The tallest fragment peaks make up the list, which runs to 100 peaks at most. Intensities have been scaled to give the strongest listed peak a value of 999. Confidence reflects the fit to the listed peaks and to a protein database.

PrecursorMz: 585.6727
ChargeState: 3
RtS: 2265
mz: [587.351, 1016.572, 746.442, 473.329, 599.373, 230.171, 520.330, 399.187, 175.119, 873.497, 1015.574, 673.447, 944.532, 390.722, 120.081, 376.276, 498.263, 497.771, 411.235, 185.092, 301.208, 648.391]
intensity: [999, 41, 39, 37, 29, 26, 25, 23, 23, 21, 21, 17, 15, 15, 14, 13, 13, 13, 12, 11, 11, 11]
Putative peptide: [TMT6plex]-HLWNVDLQGSK[TMT6plex]
Probability: 90%
PTMs: a TMT 6/10/11-plex tag on the N-terminus and a TMT 6/10/11-plex tag on K11; Calculated mass: 1753.9881 Da; Error: +4.7 ppm; Share of listed intensity explained: 7%; Protein: Argininosuccinate lyase (Asl, P20673); Residues: 33-43; Organism: Rattus norvegicus; Order not shown by the fragments: H1-N4, V5-D6, G9-S10
What each peak is: y1 376.276 | y3 520.330 | y4 648.391 | b4 2+ 390.722 | b6 2+ 497.771 | whole tag 230.171

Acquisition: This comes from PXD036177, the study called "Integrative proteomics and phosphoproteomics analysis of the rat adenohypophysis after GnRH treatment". The analysed material came from Rattus norvegicus. The enzyme used for digestion was trypsin. Spectra were recorded on Q Exactive HF using HCD fragmentation.